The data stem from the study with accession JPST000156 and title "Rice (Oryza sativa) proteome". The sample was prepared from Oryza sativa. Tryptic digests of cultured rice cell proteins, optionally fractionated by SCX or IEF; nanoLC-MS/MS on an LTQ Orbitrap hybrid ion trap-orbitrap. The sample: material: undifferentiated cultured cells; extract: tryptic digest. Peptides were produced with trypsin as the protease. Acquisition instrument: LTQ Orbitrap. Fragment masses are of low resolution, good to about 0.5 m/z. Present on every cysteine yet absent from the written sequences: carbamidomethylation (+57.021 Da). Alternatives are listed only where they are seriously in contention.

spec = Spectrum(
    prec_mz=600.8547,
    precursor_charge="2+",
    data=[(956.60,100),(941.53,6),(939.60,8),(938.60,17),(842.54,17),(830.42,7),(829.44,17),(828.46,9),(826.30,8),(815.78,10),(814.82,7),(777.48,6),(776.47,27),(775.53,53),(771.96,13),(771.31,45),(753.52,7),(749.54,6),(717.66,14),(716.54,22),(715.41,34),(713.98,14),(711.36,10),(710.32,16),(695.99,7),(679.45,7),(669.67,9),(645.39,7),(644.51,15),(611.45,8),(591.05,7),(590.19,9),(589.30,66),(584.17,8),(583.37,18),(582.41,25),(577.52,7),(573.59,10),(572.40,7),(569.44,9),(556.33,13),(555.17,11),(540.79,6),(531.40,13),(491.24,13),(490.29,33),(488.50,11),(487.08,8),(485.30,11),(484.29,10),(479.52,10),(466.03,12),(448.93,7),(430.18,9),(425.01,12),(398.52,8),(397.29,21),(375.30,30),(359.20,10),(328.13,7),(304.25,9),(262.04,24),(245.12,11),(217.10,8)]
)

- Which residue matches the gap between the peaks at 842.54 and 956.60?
  The two peaks differ by 114.06; this matches asparagine (N), residue mass 114.04.

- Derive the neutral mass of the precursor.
  The m/z less the proton mass (1.00728), all multiplied by 2, is 1199.695 Da.

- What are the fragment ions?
  262.04 is y2 +DK, 375.30 is y3 +I, 488.50 is y4 +I, 771.31 is y7 +GIL, 842.54 is y8 +A, 956.60 is y9 +N, 245.12 is b2 +MI, 359.20 is b3 +N, 430.18 is b4 +A, 487.08 is b5 +G, 826.30 is b8 +ILI, 753.52 is y7-H2O, 938.60 is y9-H2O, 582.41 is b6-H2O, 217.10 is a2, 572.40 is a6

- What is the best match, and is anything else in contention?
  * MINAGILIIDK | very strong, 99%

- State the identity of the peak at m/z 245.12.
  What appears at m/z 245.12 is b2, namely the first 2 residues (MI), charge 1+.

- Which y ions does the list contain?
  y2, y3, y4, y7, y8 and y9.